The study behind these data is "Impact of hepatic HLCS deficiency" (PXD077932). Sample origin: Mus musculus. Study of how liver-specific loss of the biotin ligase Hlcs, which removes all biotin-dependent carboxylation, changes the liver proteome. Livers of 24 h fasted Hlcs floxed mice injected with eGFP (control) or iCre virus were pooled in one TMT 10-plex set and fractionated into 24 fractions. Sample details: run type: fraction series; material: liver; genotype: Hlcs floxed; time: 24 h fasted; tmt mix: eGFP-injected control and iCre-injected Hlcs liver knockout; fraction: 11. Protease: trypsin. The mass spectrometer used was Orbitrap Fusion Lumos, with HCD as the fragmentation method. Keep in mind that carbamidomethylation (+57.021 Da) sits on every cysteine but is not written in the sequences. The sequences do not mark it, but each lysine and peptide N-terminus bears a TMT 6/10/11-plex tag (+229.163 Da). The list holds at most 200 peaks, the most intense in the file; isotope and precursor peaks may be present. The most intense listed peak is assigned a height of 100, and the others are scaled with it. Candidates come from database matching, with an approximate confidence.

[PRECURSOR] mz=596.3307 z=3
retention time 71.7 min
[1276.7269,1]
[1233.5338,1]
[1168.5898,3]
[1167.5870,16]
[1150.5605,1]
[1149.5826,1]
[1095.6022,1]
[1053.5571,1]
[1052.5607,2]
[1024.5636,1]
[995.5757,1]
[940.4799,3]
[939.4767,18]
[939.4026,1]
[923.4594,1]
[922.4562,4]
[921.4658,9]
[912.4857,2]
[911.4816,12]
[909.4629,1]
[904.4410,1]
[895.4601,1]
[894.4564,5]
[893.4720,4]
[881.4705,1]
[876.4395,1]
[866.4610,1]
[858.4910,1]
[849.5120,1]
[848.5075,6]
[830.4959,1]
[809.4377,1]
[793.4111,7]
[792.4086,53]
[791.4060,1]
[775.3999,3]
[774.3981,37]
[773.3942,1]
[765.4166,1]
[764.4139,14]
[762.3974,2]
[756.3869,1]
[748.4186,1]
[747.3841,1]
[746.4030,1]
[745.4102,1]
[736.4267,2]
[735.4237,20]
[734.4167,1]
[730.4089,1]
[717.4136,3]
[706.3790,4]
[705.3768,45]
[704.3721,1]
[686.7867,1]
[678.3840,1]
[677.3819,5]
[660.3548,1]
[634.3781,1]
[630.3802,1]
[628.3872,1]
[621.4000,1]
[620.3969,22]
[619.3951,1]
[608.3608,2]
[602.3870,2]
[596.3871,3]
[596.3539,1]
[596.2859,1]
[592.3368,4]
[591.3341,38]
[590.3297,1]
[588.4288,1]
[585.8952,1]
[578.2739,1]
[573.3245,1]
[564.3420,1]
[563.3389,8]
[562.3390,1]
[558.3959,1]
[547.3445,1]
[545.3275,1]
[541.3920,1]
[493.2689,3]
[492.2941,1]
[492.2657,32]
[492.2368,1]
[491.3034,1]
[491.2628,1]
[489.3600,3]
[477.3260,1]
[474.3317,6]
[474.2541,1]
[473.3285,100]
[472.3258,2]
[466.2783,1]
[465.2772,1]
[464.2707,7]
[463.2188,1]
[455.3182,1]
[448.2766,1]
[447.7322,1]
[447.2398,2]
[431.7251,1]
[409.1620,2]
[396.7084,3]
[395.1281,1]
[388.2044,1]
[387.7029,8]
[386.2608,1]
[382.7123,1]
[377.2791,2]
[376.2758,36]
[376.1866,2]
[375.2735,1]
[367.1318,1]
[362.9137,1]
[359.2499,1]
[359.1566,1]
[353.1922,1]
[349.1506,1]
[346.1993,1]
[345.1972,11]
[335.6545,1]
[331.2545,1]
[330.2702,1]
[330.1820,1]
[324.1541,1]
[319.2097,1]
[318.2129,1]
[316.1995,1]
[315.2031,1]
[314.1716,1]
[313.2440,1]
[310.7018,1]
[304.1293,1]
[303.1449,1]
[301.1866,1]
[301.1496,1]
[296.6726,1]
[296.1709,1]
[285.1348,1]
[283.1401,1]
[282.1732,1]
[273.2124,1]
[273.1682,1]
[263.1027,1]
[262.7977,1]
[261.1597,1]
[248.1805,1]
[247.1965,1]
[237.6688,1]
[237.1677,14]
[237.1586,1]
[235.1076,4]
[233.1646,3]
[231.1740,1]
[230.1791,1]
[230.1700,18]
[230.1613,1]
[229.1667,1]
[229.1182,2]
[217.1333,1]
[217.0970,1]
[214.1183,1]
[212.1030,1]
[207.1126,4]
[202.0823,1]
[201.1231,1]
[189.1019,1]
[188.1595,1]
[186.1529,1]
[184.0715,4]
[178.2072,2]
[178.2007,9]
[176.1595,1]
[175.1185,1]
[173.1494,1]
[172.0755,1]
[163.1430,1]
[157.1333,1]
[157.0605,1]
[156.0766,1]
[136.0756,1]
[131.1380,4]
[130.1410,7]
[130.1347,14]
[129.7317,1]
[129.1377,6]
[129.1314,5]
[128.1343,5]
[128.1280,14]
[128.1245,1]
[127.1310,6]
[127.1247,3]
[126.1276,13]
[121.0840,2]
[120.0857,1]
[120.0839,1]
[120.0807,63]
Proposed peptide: DFVNSFIDFPK, probability 99%
PTMs: only the fixed ones
Elemental formula: C80[13C]8H129N15[15N]2O22
Intensity explained: 87%
Cleavages seen: 10 of 10
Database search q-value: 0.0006
Source protein: Enoyl-CoA delta isomerase 2 (Eci2, Q9WUR2)
Taxon: Mus musculus
Precursor neutral mass: 1785.970 Da
Peak labels:
y2: 473.3285
F immonium: 120.0807
b5: 792.4086
b4: 705.3768
b3: 591.3341
b5-H2O: 774.3981
y1: 376.2758
b2: 492.2657
y3: 620.3969
y4: 735.4237
b6: 939.4767
whole tag: 230.1700
b8: 1167.5870
a5: 764.4139
reporter ion: 128.1280
reporter ion: 130.1347
y2++: 237.1677
reporter ion: 126.1276
a6: 911.4816
b1: 345.1972
b6-H2O: 921.4658
a3: 563.3389
a2: 464.2707
reporter ion: 130.1410
b5 M+1: 793.4111
y5: 848.5075
y2 M+1: 474.3317
reporter ion: 129.1377
reporter ion: 127.1310
reporter ion: 128.1343
a4: 677.3819
reporter ion: 129.1314
b4 M+1: 706.3790
reporter ion: 131.1380
int(SF): 235.1076
b6-NH3: 922.4562
int(NS-H2O): 184.0715
int(SF-CO): 207.1126
b3 M+1: 592.3368
b5-H2O M+1: 775.3999
reporter ion: 127.1247
int(FI-CO): 233.1646
b8 M+1: 1168.5898
b2 M+1: 493.2689
b6 M+1: 940.4799
y4-H2O: 717.4136
b7: 1052.5607
int(FID): 376.1866
y4 M+1: 736.4267
int(ID): 229.1182
a6 M+1: 912.4857
y1 M+1: 377.2791
F immonium M+1: 121.0840
y3-H2O: 602.3870
b8-NH3: 1150.5605
y3 M+1: 621.4000
a5 M+1: 765.4166
int(ID-CO): 201.1231
y5-H2O: 830.4959
y3++: 310.7018
int(FI): 261.1597
y2-H2O: 455.3182
a4 M+1: 678.3840
y5 M+1: 849.5120
a7: 1024.5636
int(NS): 202.0823
b3-H2O: 573.3245
whole tag M+1: 231.1740
b2-H2O: 474.2541
int(NSF): 349.1506
int(SFID): 463.2188
y1-NH3: 359.2499
int(VN): 214.1183
parent-H2O+++: 590.3297
a3 M+1: 564.3420
b8-H2O: 1149.5826
a2 M+1: 465.2772
b7 M+1: 1053.5571
int(SF-H2O): 217.0970
b6-NH3 M+1: 923.4594
int(VNS-H2O): 283.1401
b1 M+1: 346.1993
y2++ M+1: 237.6688
y6: 995.5757
int(DF): 263.1027
int(VNS): 301.1496
reporter ion: 128.1245